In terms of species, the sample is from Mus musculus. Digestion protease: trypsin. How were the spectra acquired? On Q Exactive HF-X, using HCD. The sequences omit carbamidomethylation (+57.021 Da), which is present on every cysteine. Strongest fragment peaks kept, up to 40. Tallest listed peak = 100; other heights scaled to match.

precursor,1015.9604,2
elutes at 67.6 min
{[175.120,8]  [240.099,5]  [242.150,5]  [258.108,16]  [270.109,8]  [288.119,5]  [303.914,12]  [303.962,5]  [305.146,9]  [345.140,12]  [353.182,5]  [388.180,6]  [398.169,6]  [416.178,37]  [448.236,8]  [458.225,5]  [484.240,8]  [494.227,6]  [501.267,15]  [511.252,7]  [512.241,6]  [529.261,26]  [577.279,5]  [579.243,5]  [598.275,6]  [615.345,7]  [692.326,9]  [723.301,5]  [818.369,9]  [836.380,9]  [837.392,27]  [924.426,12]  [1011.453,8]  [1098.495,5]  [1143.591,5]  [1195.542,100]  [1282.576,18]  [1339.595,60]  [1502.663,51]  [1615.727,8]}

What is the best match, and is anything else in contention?
* ASEQIYGSPSSSPYECLR, 0.99

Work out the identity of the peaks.
* 1195.542 = y10
* 1339.595 = y12
* 1502.663 = y13
* 416.178 = b4
* 837.392 = y6
* 529.261 = b5
* 1282.576 = y11
* 258.108 = internal-EQ
* 501.267 = a5
* 924.426 = y7
* 345.140 = internal-SEQ
* 692.326 = b6
* 836.380 = b8
* 818.369 = b8-H2O
* 175.120 = y1
* 448.236 = y3
* 270.109 = b3-H2O
* 1011.453 = y8
* 511.252 = b5-H2O
* 398.169 = b4-H2O
* 512.241 = b5-NH3
* 598.275 = y10^2
* 1098.495 = y9
* 240.099 = internal-EQ-H2O
* 458.225 = internal-SEQI
* 242.150 = internal-QI
* 288.119 = b3
* 577.279 = y4

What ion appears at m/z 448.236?
mz=448.236; ion=y3; description=the last 3 residues (CLR), charge 1+